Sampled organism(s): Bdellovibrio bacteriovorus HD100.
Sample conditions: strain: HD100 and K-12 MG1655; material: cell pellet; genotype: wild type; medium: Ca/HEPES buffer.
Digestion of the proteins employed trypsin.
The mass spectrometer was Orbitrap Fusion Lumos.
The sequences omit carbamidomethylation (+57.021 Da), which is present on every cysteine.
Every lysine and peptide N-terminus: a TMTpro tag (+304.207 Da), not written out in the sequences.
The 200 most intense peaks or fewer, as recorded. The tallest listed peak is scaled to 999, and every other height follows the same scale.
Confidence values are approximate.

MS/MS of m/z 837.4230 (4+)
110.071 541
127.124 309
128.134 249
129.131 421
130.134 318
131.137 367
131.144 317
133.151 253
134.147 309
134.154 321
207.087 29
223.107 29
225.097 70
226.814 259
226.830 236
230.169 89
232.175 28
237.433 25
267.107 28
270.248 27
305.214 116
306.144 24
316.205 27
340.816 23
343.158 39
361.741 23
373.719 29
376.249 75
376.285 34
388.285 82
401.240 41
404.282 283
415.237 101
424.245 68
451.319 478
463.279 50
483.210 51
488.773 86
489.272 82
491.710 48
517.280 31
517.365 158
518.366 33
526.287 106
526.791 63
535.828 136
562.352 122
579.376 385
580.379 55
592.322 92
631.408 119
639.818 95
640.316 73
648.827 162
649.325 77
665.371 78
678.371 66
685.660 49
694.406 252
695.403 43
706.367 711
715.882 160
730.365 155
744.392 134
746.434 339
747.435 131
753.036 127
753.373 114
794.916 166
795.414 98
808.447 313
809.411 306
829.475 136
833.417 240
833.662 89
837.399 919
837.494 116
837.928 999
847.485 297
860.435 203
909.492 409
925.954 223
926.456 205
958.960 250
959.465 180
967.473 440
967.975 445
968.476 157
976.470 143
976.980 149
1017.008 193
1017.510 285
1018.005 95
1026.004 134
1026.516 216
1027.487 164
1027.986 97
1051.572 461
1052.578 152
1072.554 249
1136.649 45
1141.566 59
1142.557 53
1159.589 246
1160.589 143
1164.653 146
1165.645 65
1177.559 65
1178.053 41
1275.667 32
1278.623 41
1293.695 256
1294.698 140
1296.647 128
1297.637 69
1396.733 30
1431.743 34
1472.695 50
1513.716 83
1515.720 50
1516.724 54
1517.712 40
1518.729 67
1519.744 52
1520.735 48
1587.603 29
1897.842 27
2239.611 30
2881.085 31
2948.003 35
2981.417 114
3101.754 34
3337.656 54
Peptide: VLNDTFGIEHGTMMTVHSYTNDQK
Assignment confidence: 99%
Modifications: only the fixed ones; Chemical formula: C133[13C]14H230N34[15N]4O46S2; Theoretical neutral mass: 3345.6619 Da; Cleavages seen: 21 of 23; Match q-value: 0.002; Neutral mass: 3345.663 Da; Residues the ladder does not order: F6-G7, T15-V16
Labelled peaks:
110.07 H immonium
451.32 y1
1051.57 b7
967.98 b15-H2O^2+ M+1
967.47 b15-H2O^2+
129.13 reporter
909.49 y5
579.38 y2
131.14 reporter
746.43 b4
134.15 reporter
130.13 reporter
131.14 reporter
808.45 y4
134.15 reporter
127.12 reporter
847.49 b5
1017.51 b16-NH3^2+
404.28 b1
1293.70 b9
133.15 reporter
694.41 y3
958.96 y14^2+
128.13 reporter
1072.55 y6
1159.59 y7
925.95 b14^2+
926.46 b14^2+ M+1
860.44 b13^2+
1017.01 b16-H2O^2+
959.47 y14^2+ M+1
794.92 b12^2+
1027.49 y15^2+
648.83 y8^2+
715.88 b10^2+
517.37 b2
968.48 b15-H2O^2+ M+2
1052.58 b7 M+1
1164.65 b8
1160.59 y7 M+1
1294.70 b9 M+1
829.48 b5-H2O
744.39 b11^2+
1026.00 b16^2+
747.44 b4 M+1
1296.65 y8
562.35 y2-NH3
631.41 b3
305.21 intact tag
795.41 b12^2+ M+1
1027.99 y15^2+ M+1
639.82 y8-H2O^2+
1018.01 b16-NH3^2+ M+1
649.33 y8^2+ M+1
640.32 y8-H2O^2+ M+1
225.10 int. HS
580.38 y2 M+1
343.16 int. LND
376.29 a1
518.37 b2 M+1
207.09 int. HS-H2O
267.11 int. EH
306.14 int. TFG